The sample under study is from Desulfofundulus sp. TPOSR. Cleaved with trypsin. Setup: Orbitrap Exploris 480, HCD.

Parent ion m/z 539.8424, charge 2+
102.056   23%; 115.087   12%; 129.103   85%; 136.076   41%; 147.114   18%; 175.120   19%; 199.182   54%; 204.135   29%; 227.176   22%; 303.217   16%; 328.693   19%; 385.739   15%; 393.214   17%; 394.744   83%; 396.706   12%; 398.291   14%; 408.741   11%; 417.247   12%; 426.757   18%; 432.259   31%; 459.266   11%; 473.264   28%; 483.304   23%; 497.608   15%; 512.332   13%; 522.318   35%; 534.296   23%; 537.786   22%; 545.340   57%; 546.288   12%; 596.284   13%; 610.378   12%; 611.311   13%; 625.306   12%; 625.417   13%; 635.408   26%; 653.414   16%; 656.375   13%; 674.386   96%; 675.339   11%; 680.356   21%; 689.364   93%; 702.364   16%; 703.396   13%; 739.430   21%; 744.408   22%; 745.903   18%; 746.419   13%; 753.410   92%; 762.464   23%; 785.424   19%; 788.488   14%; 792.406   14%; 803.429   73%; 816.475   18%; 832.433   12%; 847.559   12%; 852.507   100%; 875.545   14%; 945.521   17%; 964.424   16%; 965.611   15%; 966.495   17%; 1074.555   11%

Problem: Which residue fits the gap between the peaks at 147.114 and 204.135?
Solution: They sit 57.021 apart, and that matches glycine (G) (residue mass 57.021).

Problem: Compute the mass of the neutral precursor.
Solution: That works out to 1077.670 Da: (m/z − 1.00728) × 2.

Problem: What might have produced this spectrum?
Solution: IILERHIGK (0.99)

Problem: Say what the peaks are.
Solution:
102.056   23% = immonium E; 115.087   12% = none; 129.103   85% = y1-H2O+; 136.076   41% = none; 147.114   18% = y1+; 175.120   19% = none; 199.182   54% = a2+; 204.135   29% = y2+; 227.176   22% = b2+; 303.217   16% = none; 328.693   19% = none; 385.739   15% = none; 393.214   17% = none; 394.744   83% = none; 396.706   12% = none; 398.291   14% = none; 408.741   11% = none; 417.247   12% = none; 426.757   18% = y7++; 432.259   31% = none; 459.266   11% = none; 473.264   28% = none; 483.304   23% = y8++; 497.608   15% = none; 512.332   13% = none; 522.318   35% = none; 534.296   23% = none; 537.786   22% = none; 545.340   57% = none; 546.288   12% = none; 596.284   13% = none; 610.378   12% = y5+; 611.311   13% = none; 625.306   12% = none; 625.417   13% = none; 635.408   26% = none; 653.414   16% = none; 656.375   13% = none; 674.386   96% = none; 675.339   11% = none; 680.356   21% = none; 689.364   93% = none; 702.364   16% = none; 703.396   13% = none; 739.430   21% = y6+; 744.408   22% = none; 745.903   18% = none; 746.419   13% = none; 753.410   92% = none; 762.464   23% = b6+; 785.424   19% = none; 788.488   14% = none; 792.406   14% = none; 803.429   73% = none; 816.475   18% = none; 832.433   12% = none; 847.559   12% = a7+; 852.507   100% = y7+; 875.545   14% = b7+; 945.521   17% = none; 964.424   16% = none; 965.611   15% = none; 966.495   17% = none; 1074.555   11% = none

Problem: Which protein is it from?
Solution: Trigger factor (tig, A0A6N7ILF3, Desulfofundulus thermobenzoicus), residues 52 to 60 (other genes whose proteins hold it: 1).